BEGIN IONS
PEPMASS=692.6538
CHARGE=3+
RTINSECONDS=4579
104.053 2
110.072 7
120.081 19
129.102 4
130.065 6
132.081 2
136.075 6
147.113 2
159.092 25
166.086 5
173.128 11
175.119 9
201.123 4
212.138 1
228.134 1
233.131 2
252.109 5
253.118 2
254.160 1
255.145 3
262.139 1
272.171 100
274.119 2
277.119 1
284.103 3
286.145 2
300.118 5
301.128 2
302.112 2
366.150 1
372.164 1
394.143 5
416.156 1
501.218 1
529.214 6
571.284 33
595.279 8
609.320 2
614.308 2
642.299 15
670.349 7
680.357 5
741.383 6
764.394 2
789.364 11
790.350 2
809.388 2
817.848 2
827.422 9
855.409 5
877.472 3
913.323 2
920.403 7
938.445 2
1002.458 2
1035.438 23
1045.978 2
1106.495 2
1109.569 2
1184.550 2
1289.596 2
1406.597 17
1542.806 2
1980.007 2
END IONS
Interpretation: HNNYIFMDWNAVPSDPR (prob. 99%)
PTMs: none | Calculated monoisotopic mass: 2074.9319 Da | Explained intensity: 76% | Cleavages seen: 12 of 16 | Measured neutral mass: 2074.940 Da
Fragment ions:
  104.053 Imm-M
  110.072 Imm-H
  120.081 Imm-F
  136.075 Imm-Y
  159.092 Imm-W
  175.119 y1+
  252.109 b2+
  254.160 y2-H2O+
  255.145 y2-NH3+
  272.171 y2+
  274.119 DW-CO internal
  286.145 y5++
  300.118 PSD internal
  301.128 WN internal
  302.112 DW internal
  366.150 b3+
  372.164 WNA internal
  394.143 FMD internal
  416.156 DWN internal
  501.218 a4+
  529.214 b4+
  571.284 y5+
  642.299 b5+
  670.349 y6+
  741.383 y7+
  789.364 b6+
  920.403 b7+
  1035.438 b8+
  1406.597 b11+

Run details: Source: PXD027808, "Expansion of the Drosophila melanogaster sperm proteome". Taxonomy: Drosophila melanogaster. Recorded for this sample: strain: w1118; material: sperm from seminal vesicles; time: 7 days old; medium: cornmeal medium. Cleavage enzyme: trypsin. Instrument = Q Exactive.